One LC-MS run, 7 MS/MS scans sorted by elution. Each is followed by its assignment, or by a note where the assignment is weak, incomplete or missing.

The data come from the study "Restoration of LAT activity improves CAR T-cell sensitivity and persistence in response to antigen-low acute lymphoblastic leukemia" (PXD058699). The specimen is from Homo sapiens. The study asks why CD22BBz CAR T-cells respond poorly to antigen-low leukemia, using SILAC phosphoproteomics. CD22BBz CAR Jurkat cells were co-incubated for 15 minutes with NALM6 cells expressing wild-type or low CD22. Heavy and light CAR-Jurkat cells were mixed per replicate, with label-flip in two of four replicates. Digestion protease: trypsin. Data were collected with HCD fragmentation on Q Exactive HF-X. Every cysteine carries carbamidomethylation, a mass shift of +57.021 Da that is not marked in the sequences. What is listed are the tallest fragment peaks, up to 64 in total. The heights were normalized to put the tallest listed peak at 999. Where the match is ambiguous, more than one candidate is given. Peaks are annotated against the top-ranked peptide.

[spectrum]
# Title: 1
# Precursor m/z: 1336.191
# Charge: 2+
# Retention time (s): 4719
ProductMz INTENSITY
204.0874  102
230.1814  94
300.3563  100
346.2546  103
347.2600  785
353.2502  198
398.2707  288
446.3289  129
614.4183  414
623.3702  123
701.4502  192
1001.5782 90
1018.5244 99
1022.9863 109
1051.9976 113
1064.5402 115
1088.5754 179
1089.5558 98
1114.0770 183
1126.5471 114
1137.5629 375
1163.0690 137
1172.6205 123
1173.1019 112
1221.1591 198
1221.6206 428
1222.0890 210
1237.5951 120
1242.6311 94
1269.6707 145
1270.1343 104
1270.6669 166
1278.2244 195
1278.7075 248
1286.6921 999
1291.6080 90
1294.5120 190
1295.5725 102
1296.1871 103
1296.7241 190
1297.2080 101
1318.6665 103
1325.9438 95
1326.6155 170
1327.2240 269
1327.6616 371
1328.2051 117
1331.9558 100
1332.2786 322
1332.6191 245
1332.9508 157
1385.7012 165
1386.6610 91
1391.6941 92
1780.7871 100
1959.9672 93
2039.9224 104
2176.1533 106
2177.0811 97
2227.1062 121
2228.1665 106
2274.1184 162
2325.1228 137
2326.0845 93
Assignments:
ion	m/z
y3 +PVK[Label:2H(4)]	347.2600
y4 +V	446.3289
y6 +PA	614.4183
y7 +S	701.4502
y9 +NW	1001.5782
y12 +PST	1286.6921
y20	2177.0811
y21 +P	2274.1184
y21²⁺	1137.5629
y23²⁺ +PA	1221.6206
y24²⁺ +P	1270.1343
b2 +K[Label:2H(4)]P	230.1814
b4 +PA	398.2707
b22	2325.1228
b22²⁺	1163.0690
y11-NH3	1172.6205
y12-NH3	1269.6707
y21-H3PO4	2176.1533
y21-H3PO4²⁺	1088.5754
y24-H3PO4²⁺	1221.1591
b19-H3PO4	1959.9672
b21-H3PO4²⁺	1064.5402
b22-H3PO4²⁺	1114.0770
y12-NH3 M+1	1270.6669
Candidate peptides:
- K[Label:2H(4)]PPAPPS[Phospho]PVQSQSPSTNWSPAVPVK[Label:2H(4)]: 35%
- K[Label:2H(4)]PPAPPSPVQSQS[Phospho]PSTNWSPAVPVK[Label:2H(4)]: 30%
- K[Label:2H(4)]PPAPPSPVQS[Phospho]QSPSTNWSPAVPVK[Label:2H(4)]: 20%
Positional isomers that this scan does not fully resolve.
Protein: Serine/arginine repetitive matrix protein 1 (SRRM1, Q8IYB3)
Protein positions: 763-787

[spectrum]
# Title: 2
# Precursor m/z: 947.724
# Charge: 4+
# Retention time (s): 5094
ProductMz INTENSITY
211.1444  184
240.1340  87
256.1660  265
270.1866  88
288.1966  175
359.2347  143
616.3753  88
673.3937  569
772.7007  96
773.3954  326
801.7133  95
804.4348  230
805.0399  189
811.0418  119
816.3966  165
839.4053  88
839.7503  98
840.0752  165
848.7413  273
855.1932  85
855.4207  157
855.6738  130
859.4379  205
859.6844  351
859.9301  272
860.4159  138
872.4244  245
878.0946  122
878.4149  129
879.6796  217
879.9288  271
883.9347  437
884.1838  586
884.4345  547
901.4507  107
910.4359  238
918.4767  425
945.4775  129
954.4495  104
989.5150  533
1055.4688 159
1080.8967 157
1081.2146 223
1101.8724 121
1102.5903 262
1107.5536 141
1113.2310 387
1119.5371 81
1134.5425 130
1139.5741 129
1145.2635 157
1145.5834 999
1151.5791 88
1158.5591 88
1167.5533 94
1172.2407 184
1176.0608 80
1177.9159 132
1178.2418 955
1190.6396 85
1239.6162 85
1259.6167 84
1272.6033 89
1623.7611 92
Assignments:
ion	m/z
y2 +HK[Label:2H(4)]	288.1966
y3 +A	359.2347
y6 +GTV	616.3753
y7 +G	673.3937
y8 +M	804.4348
y9 +N	918.4767
y10 +A	989.5150
y11 +L	1102.5903
y19²⁺	945.4775
y22²⁺ +PR[Label:13C(6)]S[Phospho]	1158.5591
y23²⁺ +R[Label:13C(6)]	1239.6162
y32³⁺	1178.2418
y32⁴⁺	883.9347
b3 +AAI	256.1660
b33³⁺	1167.5533
y2-H2O	270.1866
y9-NH3	901.4507
y23-H3PO4²⁺	1190.6396
y32⁴⁺ M+1	884.1838
y32⁴⁺ M+2	884.4345
Candidate peptides:
- AAIPPPVYEEQDR[Label:13C(6)]PR[Label:13C(6)]S[Phospho]PTGPSNSFLANMGGTVAHK[Label:2H(4)]: 85%
PTMs: a heavy SILAC label on R13, a heavy SILAC label on R15, phosphorylation on S16 and a SILAC label on K35
Formula: C149[13C]12H248[2H]4N47O54PS
Theoretical neutral mass: 3786.8530 Da
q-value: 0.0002
Protein: Splicing factor 45 (RBM17, Q96I25)
Protein positions: 207-241

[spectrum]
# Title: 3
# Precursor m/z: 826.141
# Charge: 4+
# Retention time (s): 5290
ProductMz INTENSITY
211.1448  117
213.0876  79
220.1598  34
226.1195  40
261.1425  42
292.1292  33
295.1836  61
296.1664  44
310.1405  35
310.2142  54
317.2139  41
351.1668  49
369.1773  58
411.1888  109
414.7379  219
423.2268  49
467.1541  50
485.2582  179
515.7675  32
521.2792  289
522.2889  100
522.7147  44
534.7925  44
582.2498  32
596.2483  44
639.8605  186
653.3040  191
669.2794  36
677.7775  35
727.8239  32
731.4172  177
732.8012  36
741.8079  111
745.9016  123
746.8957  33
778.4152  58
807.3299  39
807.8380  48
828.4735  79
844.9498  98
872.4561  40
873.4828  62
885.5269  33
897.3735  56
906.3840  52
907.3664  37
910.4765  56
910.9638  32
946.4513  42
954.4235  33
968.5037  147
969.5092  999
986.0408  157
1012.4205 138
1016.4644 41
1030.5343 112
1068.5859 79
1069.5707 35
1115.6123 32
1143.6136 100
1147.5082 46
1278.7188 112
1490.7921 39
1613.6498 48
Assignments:
ion	m/z
y2 +DR[Label:13C(6)]	296.1664
y5 +PME	653.3040
y7 +SK[Label:2H(4)]	872.4561
y8 +P	969.5092
y8²⁺	485.2582
y9 +V	1068.5859
y9²⁺	534.7925
y11 +PL	1278.7188
y11²⁺	639.8605
y13 +PD	1490.7921
y13²⁺	745.9016
y15²⁺ +PT	844.9498
y16²⁺ +M	910.4765
b4	467.1541
b8	907.3664
b9²⁺ +H	522.7147
b10²⁺ +F	596.2483
b11²⁺ +Y	677.7775
b12²⁺ +Q	741.8079
b13 +M	1613.6498
b13²⁺	807.3299
b15²⁺ +PT	906.3840
b17²⁺ +PD	1012.4205
b4-H3PO4	369.1773
b12-H2O²⁺	732.8012
b15-H2O²⁺	897.3735
int(PL)	211.1448
int(PD)	213.0876
int(SK[Label:2H(4)])	220.1598
int(PQ)	226.1195
int(YQ)	292.1292
int(PDP)	310.1405
int(PLV)	310.2142
int(PSK[Label:2H(4)])	317.2139
int(PTPD)	411.1888
int(PDPL)	423.2268
b13²⁺ M+1	807.8380
Candidate peptides:
- T[Phospho]PSTPQSQHFYQMPTPDPLVPSK[Label:2H(4)]PMEDR[Label:13C(6)]: 55%
- TPST[Phospho]PQSQHFYQMPTPDPLVPSK[Label:2H(4)]PMEDR[Label:13C(6)]: 20%
- TPS[Phospho]TPQSQHFYQMPTPDPLVPSK[Label:2H(4)]PMEDR[Label:13C(6)]: 20%
Positional isomers that this scan does not fully resolve.
Protein: Mediator of RNA polymerase II transcription subunit 13 (MED13, Q9UHV7)
Protein positions: 551-578

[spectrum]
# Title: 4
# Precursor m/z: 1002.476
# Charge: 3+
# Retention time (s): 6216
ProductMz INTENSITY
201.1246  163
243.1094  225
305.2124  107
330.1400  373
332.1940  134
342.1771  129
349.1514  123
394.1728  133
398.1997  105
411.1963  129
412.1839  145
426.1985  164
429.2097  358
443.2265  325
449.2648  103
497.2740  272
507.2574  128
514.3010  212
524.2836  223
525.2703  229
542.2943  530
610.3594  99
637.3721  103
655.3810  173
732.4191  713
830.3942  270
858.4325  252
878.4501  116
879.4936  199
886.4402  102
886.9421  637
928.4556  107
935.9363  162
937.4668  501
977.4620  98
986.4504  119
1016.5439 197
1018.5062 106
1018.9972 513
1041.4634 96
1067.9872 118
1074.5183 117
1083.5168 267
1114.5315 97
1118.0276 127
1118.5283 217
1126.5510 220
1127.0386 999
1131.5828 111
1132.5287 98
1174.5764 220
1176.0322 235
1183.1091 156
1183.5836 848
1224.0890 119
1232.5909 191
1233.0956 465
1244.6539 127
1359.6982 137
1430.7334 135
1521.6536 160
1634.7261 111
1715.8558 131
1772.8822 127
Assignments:
ion	m/z
y7	830.3942
y8 +F	977.4620
y9 +H	1114.5315
y17²⁺	935.9363
y18²⁺ +T	986.4504
y19²⁺ +Y	1067.9872
y20²⁺ +E	1132.5287
y21²⁺ +S	1176.0322
b2 +LS	201.1246
b5 +GGQ	443.2265
b6 +V	542.2943
b7 +L	655.3810
y4-H3PO4	449.2648
y7-H3PO4	732.4191
y8-H3PO4	879.4936
y9-H3PO4	1016.5439
y10-H3PO4	1131.5828
y11-H3PO4	1244.6539
y12-H3PO4	1359.6982
y13-H3PO4	1430.7334
y16-H3PO4	1715.8558
y16-H3PO4²⁺	858.4325
y17-H3PO4	1772.8822
y17-H3PO4²⁺	886.9421
y18-H3PO4²⁺	937.4668
y19-H3PO4²⁺	1018.9972
y20-H3PO4²⁺	1083.5168
y21-H3PO4²⁺	1127.0386
y22-H3PO4²⁺	1183.5836
y23-H3PO4²⁺	1233.0956
b5-NH3	426.1985
b6-H2O	524.2836
b6-NH3	525.2703
b7-H2O	637.3721
b11-NH3	1118.5283
b12-H2O	1174.5764
a6	514.3010
int(GGQ)	243.1094
int(SGGQ)	330.1400
int(GGQV)	342.1771
Candidate peptides:
- LSGGQVLSEYTGPTSADLDHFPSVS[Phospho]QTK[Label:2H(4)]: 70%
- LSGGQVLSEYTGPTSADLDHFPSVSQT[Phospho]K[Label:2H(4)]: 20%
- LSGGQVLSEYTGPTSADLDHFPS[Phospho]VSQTK[Label:2H(4)]: 10%
Positional isomers that this scan does not fully resolve.
Protein: E3 ubiquitin-protein ligase RNF169 (RNF169, Q8NCN4)
Protein positions: 484-511

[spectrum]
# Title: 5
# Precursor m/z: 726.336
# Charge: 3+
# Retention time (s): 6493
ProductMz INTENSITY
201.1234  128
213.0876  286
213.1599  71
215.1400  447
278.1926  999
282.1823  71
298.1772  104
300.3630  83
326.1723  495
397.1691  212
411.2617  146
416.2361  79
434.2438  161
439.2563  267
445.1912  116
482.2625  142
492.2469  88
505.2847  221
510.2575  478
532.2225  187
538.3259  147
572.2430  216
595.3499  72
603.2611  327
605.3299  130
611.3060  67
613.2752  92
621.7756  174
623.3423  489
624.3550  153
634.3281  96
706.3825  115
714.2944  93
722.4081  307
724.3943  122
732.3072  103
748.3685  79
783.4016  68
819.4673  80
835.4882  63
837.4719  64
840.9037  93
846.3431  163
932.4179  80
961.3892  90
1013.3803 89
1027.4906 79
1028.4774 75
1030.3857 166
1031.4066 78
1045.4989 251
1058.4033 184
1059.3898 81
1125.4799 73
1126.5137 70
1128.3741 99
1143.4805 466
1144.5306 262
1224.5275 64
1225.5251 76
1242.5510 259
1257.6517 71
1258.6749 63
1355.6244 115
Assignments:
ion	m/z
y2 +PR[Label:13C(6)]	278.1926
y3 +S[Phospho]	445.1912
y4 +S	532.2225
y5 +A	603.2611
y6 +E	732.3072
y7 +N	846.3431
y9 +S[Phospho]D	1128.3741
b2 +LT	215.1400
b6	611.3060
b7 +I	724.3943
b8 +I	837.4719
y4-H3PO4	434.2438
y5-H3PO4	505.2847
y6-H3PO4	634.3281
y6-H2O	714.2944
y7-H3PO4	748.3685
y9-H3PO4	1030.3857
y10-H3PO4	1143.4805
y10-H3PO4²⁺	572.2430
y11-H3PO4	1242.5510
y11-H3PO4²⁺	621.7756
y12-H3PO4	1355.6244
y15-H3PO4²⁺	840.9037
b7-H2O	706.3825
b8-H2O	819.4673
int(PD)	213.0876
int(IV)	213.1599
int(PDI)	326.1723
int(PDII)	439.2563
int(PSPDI)	510.2575
int(PDIIV)	538.3259
int(PSPDII)	623.3423
Candidate peptides:
- LTPSPDIIVLS[Phospho]DNEASS[Phospho]PR[Label:13C(6)]: 98%
PTMs: phosphorylation on S11, phosphorylation on S17 and a heavy SILAC label on R19
Formula: C80[13C]6H145N23O38P2
Theoretical neutral mass: 2175.9797 Da
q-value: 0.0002
Protein: Transcriptional repressor p66-beta (GATAD2B, Q8WXI9)
Protein positions: 119-137

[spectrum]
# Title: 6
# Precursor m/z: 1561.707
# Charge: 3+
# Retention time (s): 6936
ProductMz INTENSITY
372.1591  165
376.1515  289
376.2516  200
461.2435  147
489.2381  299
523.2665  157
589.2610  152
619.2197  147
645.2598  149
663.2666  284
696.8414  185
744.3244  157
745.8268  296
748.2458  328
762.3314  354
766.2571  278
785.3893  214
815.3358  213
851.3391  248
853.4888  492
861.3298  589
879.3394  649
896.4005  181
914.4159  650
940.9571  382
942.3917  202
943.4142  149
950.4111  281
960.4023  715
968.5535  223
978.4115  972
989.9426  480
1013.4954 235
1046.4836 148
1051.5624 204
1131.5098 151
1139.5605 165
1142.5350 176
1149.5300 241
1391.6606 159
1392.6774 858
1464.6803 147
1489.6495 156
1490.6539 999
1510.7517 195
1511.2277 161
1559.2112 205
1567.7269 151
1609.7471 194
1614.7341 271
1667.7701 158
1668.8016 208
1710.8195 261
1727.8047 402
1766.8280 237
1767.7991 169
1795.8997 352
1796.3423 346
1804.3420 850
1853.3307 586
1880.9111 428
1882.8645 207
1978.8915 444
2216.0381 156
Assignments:
ion	m/z
y4	523.2665
y7 +PTK[Label:2H(4)]	853.4888
y9 +ES[Phospho]	1149.5300
y12 +PED	1490.6539
y12²⁺	745.8268
y16	1978.8915
y16²⁺	989.9426
y17²⁺ +L	1046.4836
y26²⁺	1559.2112
y27²⁺ +T	1609.7471
y31²⁺	1853.3307
b6	619.2197
b7 +M[Oxidation]	766.2571
b8 +L	879.3394
b9 +V	978.4115
y9-H3PO4	1051.5624
y9-H2O	1131.5098
y12-H3PO4	1392.6774
y12-H3PO4²⁺	696.8414
y16-H3PO4	1880.9111
y16-H3PO4²⁺	940.9571
y31-H3PO4²⁺	1804.3420
b7-H2O	748.2458
b8-H2O	861.3298
b9-CH4SO	914.4159
b9-H2O	960.4023
a9	950.4111
int(PDY)	376.1515
int(EM[Oxidation]LV)	489.2381
int(PFQDT)	589.2610
Candidate peptides:
- SESGEEM[Oxidation]LVPFQDTPVEVEQNTELPDYLPEDES[Phospho]PTK[Label:2H(4)]EQDK[Label:2H(4)]: 90%
PTMs: oxidation on M7, phosphorylation on S33, a SILAC label on K36 and a SILAC label on K40
Formula: C196H293[2H]8N46O82PS
Theoretical neutral mass: 4682.0758 Da
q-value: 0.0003
Protein: Armadillo repeat-containing protein 1 (ARMC1, Q9NVT9)
Protein positions: 214-253

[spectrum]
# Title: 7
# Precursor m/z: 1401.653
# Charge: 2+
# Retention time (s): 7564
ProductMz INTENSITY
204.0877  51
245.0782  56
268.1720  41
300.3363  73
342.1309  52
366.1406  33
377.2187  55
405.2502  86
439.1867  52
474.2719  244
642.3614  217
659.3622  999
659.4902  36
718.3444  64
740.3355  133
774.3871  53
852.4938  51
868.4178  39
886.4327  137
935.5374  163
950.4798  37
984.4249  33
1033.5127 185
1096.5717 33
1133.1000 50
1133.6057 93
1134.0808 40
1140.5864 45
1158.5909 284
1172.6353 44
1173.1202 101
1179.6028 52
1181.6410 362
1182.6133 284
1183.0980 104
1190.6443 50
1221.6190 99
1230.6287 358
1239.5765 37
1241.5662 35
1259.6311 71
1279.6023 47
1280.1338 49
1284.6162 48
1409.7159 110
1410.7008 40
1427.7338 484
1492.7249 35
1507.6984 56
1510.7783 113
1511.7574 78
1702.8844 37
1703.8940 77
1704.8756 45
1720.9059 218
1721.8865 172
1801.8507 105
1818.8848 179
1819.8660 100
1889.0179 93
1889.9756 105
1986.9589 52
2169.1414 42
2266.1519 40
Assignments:
ion	m/z
y2 +SR[Label:13C(6)]	268.1720
y5 +PFF	659.3622
y6 +D	774.3871
y10	1158.5909
y11 +T	1259.6311
y13 +PA	1427.7338
y16 +PLT[Phospho]	1818.8848
y18 +PA	1986.9589
y23²⁺	1279.6023
b2 +DE	245.0782
b3 +P	342.1309
b4 +P	439.1867
b9	984.4249
y10-H2O	1140.5864
y13-H2O	1409.7159
y13-NH3	1410.7008
y14-H3PO4	1510.7783
y16-H3PO4	1720.9059
y16-NH3	1801.8507
y18-H3PO4	1889.0179
y21-H3PO4	2266.1519
y23-H3PO4²⁺	1230.6287
b7-H3PO4	718.3444
b9-H3PO4	886.4327
b11-H3PO4	1096.5717
int(PPPL)	405.2502
Candidate peptides:
- DEPPPLS[Phospho]PAPLT[Phospho]PATPSSLDPFFSR[Label:13C(6)]: 98%
PTMs: phosphorylation on S7, phosphorylation on T12 and a heavy SILAC label on R25
Formula: C115[13C]6H184N28O44P2
Theoretical neutral mass: 2801.2698 Da
Protein: E3 ubiquitin-protein ligase HUWE1 (HUWE1, Q7Z6Z7)
Protein positions: 3913-3937